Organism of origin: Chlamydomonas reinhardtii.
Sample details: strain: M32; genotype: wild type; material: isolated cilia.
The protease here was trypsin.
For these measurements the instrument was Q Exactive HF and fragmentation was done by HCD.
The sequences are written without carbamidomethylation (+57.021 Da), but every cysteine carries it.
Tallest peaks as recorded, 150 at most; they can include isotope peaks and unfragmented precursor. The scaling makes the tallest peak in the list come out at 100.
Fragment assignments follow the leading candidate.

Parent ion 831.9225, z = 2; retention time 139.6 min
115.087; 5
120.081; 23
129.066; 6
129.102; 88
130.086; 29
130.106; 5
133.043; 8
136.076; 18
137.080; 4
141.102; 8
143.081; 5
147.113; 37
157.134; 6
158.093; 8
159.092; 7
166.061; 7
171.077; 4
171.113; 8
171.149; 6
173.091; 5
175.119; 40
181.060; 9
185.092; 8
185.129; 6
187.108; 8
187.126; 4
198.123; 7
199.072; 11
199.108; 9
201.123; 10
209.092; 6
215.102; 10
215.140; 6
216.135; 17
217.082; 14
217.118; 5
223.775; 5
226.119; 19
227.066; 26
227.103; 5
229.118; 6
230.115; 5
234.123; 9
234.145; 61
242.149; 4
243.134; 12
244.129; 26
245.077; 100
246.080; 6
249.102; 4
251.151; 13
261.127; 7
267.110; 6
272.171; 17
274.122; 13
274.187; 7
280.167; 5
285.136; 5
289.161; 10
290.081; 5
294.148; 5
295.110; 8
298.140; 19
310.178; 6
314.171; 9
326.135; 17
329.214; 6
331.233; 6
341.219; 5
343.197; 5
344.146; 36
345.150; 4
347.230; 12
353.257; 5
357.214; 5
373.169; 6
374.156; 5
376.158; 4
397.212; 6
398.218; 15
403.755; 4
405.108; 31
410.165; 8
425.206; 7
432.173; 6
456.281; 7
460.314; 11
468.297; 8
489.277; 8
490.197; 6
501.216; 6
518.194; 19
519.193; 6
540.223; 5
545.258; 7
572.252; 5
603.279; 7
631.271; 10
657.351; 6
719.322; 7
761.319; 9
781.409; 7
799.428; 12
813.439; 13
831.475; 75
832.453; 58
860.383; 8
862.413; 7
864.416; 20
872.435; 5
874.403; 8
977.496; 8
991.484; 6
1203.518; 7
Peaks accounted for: 147.113 -> y1, 234.145 -> y2, 347.230 -> y3, 460.314 -> y4, 864.416 -> y7, 977.496 -> y8, 245.077 -> b2, 344.146 -> b3, 799.428 -> b7, 1203.518 -> b10, 129.102 -> y1-H2O, 130.086 -> y1-NH3, 216.135 -> y2-H2O, 217.118 -> y2-NH3, 227.066 -> b2-H2O, 326.135 -> b3-H2O, 425.206 -> b4-H2O, 781.409 -> b7-H2O, 217.082 -> a2, 314.171 -> int DVV, 343.197 -> int VDK, 357.214 -> int DKI, 405.108 -> int CED, 456.281 -> int VDKI, 518.194 -> int ICED, 133.043 -> Imm-C(cam), 130.106 -> y1-H2O M+1, 246.080 -> b2 M+1, 345.150 -> b3 M+1, 519.193 -> int ICED M+1
Match: EDVVDKICEDLLSK, probability 99%
Calculated monoisotopic mass: 1661.8182 Da
Matched intensity: 43%
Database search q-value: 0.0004
Precursor neutral mass: 1661.830 Da
Residues the ladder does not order: E1-D2, V4-K6, C8-D10